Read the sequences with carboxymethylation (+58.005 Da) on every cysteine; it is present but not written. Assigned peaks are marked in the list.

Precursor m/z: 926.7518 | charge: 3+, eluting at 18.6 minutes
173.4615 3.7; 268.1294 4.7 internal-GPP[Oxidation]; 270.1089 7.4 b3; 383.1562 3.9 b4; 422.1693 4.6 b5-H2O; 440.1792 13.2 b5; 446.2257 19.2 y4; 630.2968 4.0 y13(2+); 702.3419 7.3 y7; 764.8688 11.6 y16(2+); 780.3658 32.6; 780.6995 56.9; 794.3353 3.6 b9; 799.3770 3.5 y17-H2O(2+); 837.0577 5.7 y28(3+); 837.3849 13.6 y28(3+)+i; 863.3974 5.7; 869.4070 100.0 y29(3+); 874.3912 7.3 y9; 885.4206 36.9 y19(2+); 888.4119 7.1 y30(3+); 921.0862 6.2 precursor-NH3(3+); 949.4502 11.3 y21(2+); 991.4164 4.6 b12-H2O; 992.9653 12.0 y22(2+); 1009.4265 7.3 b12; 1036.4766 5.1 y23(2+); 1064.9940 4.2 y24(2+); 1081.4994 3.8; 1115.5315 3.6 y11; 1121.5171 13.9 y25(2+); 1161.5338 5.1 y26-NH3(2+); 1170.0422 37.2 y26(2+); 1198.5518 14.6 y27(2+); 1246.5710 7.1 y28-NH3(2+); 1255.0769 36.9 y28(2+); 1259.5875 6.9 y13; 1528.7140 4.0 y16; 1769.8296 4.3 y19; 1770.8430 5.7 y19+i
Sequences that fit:
1. DGPP[Oxidation]GPP[Oxidation]GSSGAPGSP[Oxidation]GVSGP[Oxidation]KGDAGQP[Oxidation]GEK [0.75]
Neutral mass: 2777.234 Da

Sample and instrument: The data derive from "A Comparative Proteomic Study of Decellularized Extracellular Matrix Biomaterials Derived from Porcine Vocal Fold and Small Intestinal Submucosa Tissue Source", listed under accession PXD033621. Sample from Sus scrofa. Conditions of this sample: material: vocal fold; treatment: decellularized. The enzyme used for digestion was trypsin. Instrument used: Orbitrap Fusion.